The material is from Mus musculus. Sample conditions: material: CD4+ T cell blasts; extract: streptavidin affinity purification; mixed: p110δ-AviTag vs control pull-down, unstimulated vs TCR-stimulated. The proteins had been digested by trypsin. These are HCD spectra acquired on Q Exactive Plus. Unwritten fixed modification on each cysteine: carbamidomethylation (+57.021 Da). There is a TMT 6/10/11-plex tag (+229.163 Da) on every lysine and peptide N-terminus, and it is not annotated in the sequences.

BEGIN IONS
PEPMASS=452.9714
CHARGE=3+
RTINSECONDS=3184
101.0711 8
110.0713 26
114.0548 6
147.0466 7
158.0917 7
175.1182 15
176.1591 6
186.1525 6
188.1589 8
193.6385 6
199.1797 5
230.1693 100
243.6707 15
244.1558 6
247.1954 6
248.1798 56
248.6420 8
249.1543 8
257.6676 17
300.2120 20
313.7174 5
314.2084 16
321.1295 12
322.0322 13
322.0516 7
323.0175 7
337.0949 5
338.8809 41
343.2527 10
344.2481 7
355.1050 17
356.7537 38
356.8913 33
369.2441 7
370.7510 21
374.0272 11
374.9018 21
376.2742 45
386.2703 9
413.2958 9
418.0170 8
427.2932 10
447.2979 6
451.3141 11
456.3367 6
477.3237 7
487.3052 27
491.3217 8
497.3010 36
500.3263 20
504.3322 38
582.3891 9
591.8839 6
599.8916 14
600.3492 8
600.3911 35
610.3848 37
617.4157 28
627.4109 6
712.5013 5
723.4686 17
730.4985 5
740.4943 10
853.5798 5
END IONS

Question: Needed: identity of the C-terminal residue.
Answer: The residue is lysine (K).

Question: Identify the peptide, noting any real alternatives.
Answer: RQLLLQK - 99%

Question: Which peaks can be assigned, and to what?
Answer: 101.0711 imm. Q, 193.6385 b1 2+, 230.1693 whole tag, 244.1558 y2-NH3 2+, 249.1543 b2-NH3 2+, 257.6676 b2 2+, 314.2084 b3 2+, 370.7510 b4 2+, 376.2742 y1, 386.2703 b1, 427.2932 b5 2+, 447.2979 prec-NH3 3+, 487.3052 y2-NH3, 491.3217 b6 2+, 497.3010 b2-NH3, 504.3322 y2, 600.3911 y3-NH3, 610.3848 b3-NH3, 617.4157 y3, 627.4109 b3, 712.5013 a4, 723.4686 b4-NH3, 730.4985 y4, 740.4943 b4, 853.5798 b5

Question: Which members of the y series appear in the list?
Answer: y1, y2, y3 and y4.

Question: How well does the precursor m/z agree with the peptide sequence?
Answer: theoretical_mz=452.9746; error=-7.0 ppm.

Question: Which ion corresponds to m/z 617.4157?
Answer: For m/z 617.4157, the assignment is y3: the last 3 residues (LQK), charge 1+.